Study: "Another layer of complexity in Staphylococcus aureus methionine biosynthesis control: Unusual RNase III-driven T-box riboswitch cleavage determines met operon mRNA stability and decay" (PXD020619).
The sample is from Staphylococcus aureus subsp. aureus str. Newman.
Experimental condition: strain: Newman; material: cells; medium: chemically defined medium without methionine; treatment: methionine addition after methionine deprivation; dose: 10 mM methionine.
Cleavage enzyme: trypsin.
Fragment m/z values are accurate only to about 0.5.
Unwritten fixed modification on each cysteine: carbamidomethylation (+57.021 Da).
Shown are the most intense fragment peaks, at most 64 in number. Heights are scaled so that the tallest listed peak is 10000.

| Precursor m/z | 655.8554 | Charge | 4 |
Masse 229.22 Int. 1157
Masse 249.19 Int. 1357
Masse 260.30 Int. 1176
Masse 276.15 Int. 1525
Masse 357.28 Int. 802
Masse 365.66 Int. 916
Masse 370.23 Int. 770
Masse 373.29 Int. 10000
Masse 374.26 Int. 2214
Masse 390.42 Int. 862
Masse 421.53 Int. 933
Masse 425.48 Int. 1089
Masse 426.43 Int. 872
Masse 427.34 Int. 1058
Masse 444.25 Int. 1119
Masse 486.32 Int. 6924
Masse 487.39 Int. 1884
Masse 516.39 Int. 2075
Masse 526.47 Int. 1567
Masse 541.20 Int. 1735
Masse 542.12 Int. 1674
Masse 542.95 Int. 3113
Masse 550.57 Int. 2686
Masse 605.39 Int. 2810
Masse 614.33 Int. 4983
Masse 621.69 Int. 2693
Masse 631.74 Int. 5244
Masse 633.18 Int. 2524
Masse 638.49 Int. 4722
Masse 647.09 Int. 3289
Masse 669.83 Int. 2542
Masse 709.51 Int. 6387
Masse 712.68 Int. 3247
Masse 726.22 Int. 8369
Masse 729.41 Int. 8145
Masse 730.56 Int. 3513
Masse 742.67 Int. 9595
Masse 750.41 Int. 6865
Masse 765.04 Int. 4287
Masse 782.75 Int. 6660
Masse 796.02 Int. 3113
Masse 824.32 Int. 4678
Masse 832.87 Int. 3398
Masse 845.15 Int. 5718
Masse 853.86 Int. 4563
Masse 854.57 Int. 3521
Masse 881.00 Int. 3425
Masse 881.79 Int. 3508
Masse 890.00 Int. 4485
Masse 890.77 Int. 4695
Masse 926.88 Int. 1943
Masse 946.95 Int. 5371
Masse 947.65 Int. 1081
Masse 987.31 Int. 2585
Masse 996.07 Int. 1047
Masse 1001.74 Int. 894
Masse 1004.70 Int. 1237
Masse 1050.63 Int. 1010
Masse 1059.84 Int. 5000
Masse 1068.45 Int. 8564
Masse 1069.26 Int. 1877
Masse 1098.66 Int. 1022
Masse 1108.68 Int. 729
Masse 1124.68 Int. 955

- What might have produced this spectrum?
  YILGQDKYQVELLTNLDQLPTR - very high, 99%

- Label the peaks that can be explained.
  249.19 a2, 276.15 y2, 373.29 y3, 374.26 y3 isotope, 390.42 b3, 486.32 y4, 487.39 y4 isotope, 614.33 y5, 669.83 b11^2, 726.22 b12^2, 729.41 y6, 730.56 y6 isotope, 782.75 b13^2, 832.87 b14^2, 890.00 b15^2, 946.95 b16^2, 1068.45 b18^2, 1124.68 b19^2

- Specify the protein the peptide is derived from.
  Uncharacterized protein (NWMN_0347, A0A0H3K6W6), residues 200 to 221.